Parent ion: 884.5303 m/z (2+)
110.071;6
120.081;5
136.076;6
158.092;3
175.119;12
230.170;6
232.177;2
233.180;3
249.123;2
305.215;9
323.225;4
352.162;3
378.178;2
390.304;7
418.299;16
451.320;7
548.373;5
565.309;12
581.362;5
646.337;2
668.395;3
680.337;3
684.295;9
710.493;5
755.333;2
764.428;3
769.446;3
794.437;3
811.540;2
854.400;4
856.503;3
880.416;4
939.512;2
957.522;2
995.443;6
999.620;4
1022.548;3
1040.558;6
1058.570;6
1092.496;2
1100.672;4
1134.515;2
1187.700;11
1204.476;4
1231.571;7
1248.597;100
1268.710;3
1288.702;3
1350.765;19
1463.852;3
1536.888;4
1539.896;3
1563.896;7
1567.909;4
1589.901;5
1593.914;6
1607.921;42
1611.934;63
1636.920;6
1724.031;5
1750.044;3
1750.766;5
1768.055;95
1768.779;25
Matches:
1) (+304.21)-LYSTSTTPLVLLR [near certain]
Theoretical neutral mass: 1767.0467 Da
Mass error: -0.4 ppm
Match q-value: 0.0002
Identified fragments:
- 136.076: Y immonium
- 158.092: y1-NH3
- 175.119: y1
- 305.215: cleaved tag
- 390.304: a1
- 418.299: b1
- 581.362: b2
- 668.395: b3
- 710.493: y6
- 769.446: b4
- 811.540: y7
- 939.512: b6-H2O
- 957.522: b6
- 999.620: y9
- 1040.558: b7-H2O
- 1058.570: b7
- 1100.672: y10
- 1187.700: y11
- 1268.710: b9
- 1350.765: y12
- 1768.055: parent

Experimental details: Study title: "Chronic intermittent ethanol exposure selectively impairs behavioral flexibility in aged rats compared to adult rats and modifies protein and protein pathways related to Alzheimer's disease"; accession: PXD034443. Taxon: Rattus norvegicus. Experimental condition: material: hippocampus; time: aged (70 weeks old at start); tmt mix: ethanol gavage and water gavage rats; fraction: 20. Proteins were proteolysed with trypsin. The mass spectrometer was Q Exactive HF.